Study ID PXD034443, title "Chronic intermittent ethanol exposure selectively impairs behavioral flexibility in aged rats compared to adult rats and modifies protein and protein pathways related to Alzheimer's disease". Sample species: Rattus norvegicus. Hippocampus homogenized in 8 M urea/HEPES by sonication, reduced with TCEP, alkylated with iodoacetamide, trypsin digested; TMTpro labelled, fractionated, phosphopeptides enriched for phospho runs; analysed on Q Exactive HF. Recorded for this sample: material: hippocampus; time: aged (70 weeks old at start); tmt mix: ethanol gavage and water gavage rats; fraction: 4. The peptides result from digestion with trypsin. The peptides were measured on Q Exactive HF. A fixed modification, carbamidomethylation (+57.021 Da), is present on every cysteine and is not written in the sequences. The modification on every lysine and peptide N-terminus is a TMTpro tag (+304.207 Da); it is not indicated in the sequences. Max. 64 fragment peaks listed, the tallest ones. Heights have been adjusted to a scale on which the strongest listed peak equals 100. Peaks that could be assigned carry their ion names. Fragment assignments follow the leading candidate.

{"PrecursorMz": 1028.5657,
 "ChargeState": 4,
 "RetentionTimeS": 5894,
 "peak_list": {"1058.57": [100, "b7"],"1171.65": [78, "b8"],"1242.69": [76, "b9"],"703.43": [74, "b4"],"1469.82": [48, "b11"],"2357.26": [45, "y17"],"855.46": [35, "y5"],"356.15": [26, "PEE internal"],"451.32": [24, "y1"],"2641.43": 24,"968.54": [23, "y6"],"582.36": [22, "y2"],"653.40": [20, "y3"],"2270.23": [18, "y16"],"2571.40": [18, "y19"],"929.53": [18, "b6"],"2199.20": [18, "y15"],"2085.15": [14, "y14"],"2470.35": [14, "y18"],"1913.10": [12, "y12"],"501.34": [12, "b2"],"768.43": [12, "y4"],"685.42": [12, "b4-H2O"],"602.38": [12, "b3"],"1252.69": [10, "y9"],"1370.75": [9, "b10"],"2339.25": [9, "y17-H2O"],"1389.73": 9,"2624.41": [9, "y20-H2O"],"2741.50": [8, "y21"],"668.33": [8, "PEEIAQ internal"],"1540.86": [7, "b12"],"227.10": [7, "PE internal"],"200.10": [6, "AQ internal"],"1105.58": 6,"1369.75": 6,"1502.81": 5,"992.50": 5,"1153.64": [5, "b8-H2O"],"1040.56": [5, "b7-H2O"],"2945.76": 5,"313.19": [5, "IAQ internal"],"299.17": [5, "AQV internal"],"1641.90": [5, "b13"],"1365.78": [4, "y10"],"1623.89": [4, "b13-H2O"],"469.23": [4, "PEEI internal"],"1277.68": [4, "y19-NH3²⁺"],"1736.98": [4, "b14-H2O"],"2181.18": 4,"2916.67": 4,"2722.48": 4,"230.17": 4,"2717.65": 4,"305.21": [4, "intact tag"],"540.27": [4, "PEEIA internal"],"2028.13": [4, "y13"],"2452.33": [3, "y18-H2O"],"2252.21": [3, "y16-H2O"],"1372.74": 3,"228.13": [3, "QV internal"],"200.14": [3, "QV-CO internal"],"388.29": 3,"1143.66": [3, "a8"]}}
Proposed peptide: PVTTPEEIAQVATISANGDKDIGNIISDAMK
Certainty: almost certain
PTMs: only the fixed ones
Elemental formula: C160[13C]21H303N39[15N]6O59S
Calculated mass: 4110.2340 Da
Mass error: -0.1 ppm
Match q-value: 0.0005
Precursor neutral mass: 4110.234 Da
Stretches of unproven order: P1-V2, P5-E6, K20-D21, G23-I25